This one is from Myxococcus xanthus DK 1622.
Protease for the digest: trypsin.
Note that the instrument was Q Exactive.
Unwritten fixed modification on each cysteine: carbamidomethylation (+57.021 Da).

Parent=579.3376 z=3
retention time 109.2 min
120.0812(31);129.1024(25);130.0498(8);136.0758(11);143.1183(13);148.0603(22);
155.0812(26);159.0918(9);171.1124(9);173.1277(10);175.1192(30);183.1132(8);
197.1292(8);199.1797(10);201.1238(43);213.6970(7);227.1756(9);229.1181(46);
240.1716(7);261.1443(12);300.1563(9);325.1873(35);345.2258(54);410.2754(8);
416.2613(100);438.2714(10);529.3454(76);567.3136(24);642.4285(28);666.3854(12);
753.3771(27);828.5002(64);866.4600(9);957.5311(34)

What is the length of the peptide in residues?
Residues: 17.

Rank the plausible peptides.
EVLPGLGLEGELLAGIR
Reliability: confident, 99%

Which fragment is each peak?
m/z 416.26: y4
m/z 529.35: y5
m/z 828.50: y8
m/z 345.23: y3
m/z 229.12: b2
m/z 201.12: a2
m/z 325.19: PGLG internal
m/z 957.53: y9
m/z 175.12: y1
m/z 642.43: y6
m/z 155.08: PG internal
m/z 567.31: PGLGLE internal
m/z 143.12: GL-CO internal
m/z 666.39: b7
m/z 199.18: LL-CO internal
m/z 438.27: PGLGL internal
m/z 171.11: GL internal
m/z 300.16: GLE internal
m/z 227.18: LL internal

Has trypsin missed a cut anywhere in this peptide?
Zero.

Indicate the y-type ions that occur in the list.
y1, y3, y4, y5, y6, y8 and y9.

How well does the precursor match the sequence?
From the calculated m/z, 579.3366, an error of +1.7 ppm follows.

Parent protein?
Desaturase (MXAN_2696, Q1D8W0), residues 493 to 509.